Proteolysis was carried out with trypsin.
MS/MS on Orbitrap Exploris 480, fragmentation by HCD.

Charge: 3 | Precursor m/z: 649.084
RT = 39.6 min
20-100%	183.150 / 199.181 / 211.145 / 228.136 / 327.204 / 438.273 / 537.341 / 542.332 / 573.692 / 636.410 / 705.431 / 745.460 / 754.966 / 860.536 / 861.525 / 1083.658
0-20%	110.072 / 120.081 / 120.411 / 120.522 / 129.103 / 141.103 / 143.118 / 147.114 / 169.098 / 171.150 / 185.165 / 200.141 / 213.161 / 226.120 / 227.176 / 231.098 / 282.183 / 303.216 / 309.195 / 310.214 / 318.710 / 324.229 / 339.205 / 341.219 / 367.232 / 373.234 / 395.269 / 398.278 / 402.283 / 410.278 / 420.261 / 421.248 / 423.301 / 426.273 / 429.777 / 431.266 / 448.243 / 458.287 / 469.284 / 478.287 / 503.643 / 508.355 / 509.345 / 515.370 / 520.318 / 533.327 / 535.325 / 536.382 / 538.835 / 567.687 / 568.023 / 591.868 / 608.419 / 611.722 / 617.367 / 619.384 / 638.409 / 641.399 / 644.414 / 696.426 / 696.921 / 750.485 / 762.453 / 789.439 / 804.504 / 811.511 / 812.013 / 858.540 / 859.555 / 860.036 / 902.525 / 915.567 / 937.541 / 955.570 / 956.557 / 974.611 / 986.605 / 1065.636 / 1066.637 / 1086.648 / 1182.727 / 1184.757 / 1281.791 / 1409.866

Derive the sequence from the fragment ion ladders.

Since the precursor at m/z 649.084 has charge 3+, its neutral mass is 1944.230 Da.

y ions in order from the C-terminus, measured from water plus a proton (19.018):
y1 147.114: +128.096 = K
y2 303.216: +156.102 = R
y3 402.283: +99.067 = V
y4 515.370: +113.087 = L/I
y5 644.414: +129.044 = E
y6 745.460: +101.046 = T
y7 858.540: +113.080 = L/I
y8 915.567: +57.027 = G
y9 986.605: +71.038 = A
y10 1083.658: +97.053 = P
y11 1182.727: +99.069 = V
y12 1281.791: +99.064 = V
y13 1409.866: +128.075 = Q
Delta (MH+ - last y): 535.37 = an unassigned stretch

From the N-terminus, the b series, with one proton (1.007) as its origin:
b2 227.176: +226.169 = tentatively L/I + L/I
b3 324.229: +97.053 = P
b5 536.382: +212.153 = a gap consistent with L/I + V

So far the sequence reads {226.169}P{212.153}QVVPAGLTELVRK, with masses in place of the unread parts. Mass does not tell L from I, so L stands for either.

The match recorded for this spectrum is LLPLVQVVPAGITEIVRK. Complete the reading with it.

Gap 226.169 -> LL (226.168)
Gap 212.153 -> LV (212.152)
Its calculated mass is 1944.214 Da, and the precursor gives 1944.230.

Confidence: high, 99%
Peak identities:
129.103 y1-H2O
141.103 int(PA-CO)
147.114 y1
169.098 int(PA)
183.150 int(LP-CO)
185.165 int(LV-CO)
199.181 a2
200.141 int(VQ-CO)
211.145 int(LP)
213.161 int(LV)
226.120 int(PAG)
227.176 b2
228.136 int(VQ)
231.098 int(TE)
303.216 y2
310.214 int(PLV)
324.229 b3
327.204 int(VQV)
339.205 int(PAGI)
341.219 int(LVQ)
373.234 y6++
402.283 y3
423.301 int(LPLV)
426.273 int(VQVV)
429.777 y7++
438.273 int(PLVQ)
458.287 y8++
515.370 y4
533.327 y10-H2O++
536.382 b5
537.341 int(PLVQV)
542.332 y10++
573.692 y16+++
591.868 y11++
636.410 int(PLVQVV)
641.399 y12++
644.414 y5
696.426 y13-H2O++
696.921 y13-NH3++
705.431 y13++
745.460 y6
754.966 y14++
811.511 y15++
812.013 y15++ M+1
858.540 y7
860.036 y16++
860.536 y16++ M+1
915.567 y8
986.605 y9
1065.636 y10-H2O
1066.637 y10-NH3
1083.658 y10
1182.727 y11
1281.791 y12
1409.866 y13